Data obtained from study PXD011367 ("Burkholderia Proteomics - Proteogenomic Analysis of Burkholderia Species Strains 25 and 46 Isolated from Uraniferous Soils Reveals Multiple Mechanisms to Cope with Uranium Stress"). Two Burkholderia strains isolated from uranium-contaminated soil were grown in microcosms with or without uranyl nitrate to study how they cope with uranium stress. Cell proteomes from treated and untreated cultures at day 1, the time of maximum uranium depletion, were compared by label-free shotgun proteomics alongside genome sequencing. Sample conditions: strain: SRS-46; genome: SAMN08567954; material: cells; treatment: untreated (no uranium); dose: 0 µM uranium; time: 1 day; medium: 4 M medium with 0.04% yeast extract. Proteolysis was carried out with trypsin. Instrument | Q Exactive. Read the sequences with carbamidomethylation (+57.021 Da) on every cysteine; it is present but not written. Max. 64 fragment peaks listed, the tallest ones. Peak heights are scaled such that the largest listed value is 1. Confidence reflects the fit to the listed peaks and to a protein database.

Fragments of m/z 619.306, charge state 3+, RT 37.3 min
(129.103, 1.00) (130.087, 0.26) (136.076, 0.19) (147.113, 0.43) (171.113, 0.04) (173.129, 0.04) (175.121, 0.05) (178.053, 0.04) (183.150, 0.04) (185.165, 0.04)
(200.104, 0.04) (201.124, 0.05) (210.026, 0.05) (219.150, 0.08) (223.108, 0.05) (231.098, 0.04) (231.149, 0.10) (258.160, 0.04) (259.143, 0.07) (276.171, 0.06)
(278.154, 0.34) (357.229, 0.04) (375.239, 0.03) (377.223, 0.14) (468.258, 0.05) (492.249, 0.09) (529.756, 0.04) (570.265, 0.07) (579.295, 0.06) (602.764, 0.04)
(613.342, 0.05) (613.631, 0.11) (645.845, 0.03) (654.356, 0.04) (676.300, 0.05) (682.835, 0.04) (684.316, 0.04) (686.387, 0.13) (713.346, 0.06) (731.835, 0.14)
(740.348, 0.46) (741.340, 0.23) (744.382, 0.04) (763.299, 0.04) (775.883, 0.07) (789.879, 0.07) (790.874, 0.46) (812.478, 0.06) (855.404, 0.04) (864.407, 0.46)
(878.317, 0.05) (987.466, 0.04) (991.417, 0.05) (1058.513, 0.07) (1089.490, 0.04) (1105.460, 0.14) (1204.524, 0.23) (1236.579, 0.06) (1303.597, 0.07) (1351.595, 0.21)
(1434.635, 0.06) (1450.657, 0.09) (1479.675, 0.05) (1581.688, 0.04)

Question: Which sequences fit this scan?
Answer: KFVNIDRDNFDDVMK (very high, 99%)

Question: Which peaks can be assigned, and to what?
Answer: y1 (147.113), y2 (278.154), y3 (377.223), y4 (492.249), y9²⁺ (570.265), y11²⁺ (684.316), y12²⁺ (741.340), y13²⁺ (790.874), y14²⁺ (864.407), b2 (276.171), b3 (375.239), b11²⁺ (682.835), b12²⁺ (740.348), b13²⁺ (789.879), b14²⁺ (855.404), y1-H2O (129.103), y1-NH3 (130.087), b2-H2O (258.160), b2-NH3 (259.143), b3-H2O (357.229), b12-NH3²⁺ (731.835), prec-NH3³⁺ (613.631)